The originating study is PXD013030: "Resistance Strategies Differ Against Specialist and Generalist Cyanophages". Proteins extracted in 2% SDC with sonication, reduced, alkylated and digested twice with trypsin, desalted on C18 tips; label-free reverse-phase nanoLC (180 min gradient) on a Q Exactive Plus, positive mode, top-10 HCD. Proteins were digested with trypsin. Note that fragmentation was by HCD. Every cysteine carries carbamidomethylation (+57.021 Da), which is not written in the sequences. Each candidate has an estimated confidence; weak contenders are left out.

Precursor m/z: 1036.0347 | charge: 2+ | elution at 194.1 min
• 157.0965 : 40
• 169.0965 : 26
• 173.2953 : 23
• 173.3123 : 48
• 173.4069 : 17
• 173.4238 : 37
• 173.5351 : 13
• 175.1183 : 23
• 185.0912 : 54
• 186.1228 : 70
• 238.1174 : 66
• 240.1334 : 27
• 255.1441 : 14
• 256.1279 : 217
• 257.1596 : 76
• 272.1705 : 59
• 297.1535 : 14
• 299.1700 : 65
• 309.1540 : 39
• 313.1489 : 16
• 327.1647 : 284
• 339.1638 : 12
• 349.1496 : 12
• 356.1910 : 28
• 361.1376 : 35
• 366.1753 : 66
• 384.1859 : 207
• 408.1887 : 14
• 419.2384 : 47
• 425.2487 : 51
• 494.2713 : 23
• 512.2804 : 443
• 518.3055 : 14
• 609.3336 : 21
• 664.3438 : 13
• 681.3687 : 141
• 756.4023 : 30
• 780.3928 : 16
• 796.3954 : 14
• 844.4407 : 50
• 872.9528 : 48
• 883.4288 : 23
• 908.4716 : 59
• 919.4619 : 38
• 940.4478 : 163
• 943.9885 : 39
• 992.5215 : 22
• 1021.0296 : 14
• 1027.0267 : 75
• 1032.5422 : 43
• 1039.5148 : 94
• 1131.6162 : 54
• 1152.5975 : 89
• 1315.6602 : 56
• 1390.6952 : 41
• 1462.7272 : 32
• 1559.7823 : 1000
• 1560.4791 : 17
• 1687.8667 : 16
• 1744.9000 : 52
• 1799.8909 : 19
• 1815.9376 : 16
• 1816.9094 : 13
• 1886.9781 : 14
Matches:
#1 SPAAGKPFYLVGSDYVFPR (prob. 99%)
Mods: none
Calculated mass: 2070.0575 Da
Precursor mass error: -1.3 ppm
Share of listed intensity explained: 94%
Bonds covered: 18 of 18
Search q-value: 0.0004
Observed mass: 2070.055 Da
Residues the ladder does not order: none
Identified fragments: 175.12 y1, 272.17 y2, 419.24 y3, 518.31 y4, 681.37 y5, 796.40 y6, 883.43 y7, 940.45 y8, 1039.51 y9, 1152.60 y10, 1315.66 y11, 1462.73 y12, 1559.78 y13, 780.39 y13(2+), 1687.87 y14, 844.44 y14(2+), 1744.90 y15, 872.95 y15(2+), 1815.94 y16, 908.47 y16(2+), 1886.98 y17, 943.99 y17(2+), 992.52 y18(2+), 185.09 b2, 256.13 b3, 327.16 b4, 384.19 b5, 512.28 b6, 609.33 b7, 756.40 b8, 919.46 b9, 1032.54 b10, 1131.62 b11, 1390.70 b14, 1799.89 b17, 255.14 y2-NH3, 664.34 y5-NH3, 238.12 b3-H2O, 309.15 b4-H2O, 366.18 b5-H2O, 494.27 b6-H2O, 157.10 a2, 299.17 a4, 356.19 a5, 1027.03 prec-H2O(2+), 169.10 internal PA, 186.12 internal GK, 240.13 internal PAA, 257.16 internal AGK, 297.15 internal PAAG, 408.19 internal PFY, 425.25 internal PAAGK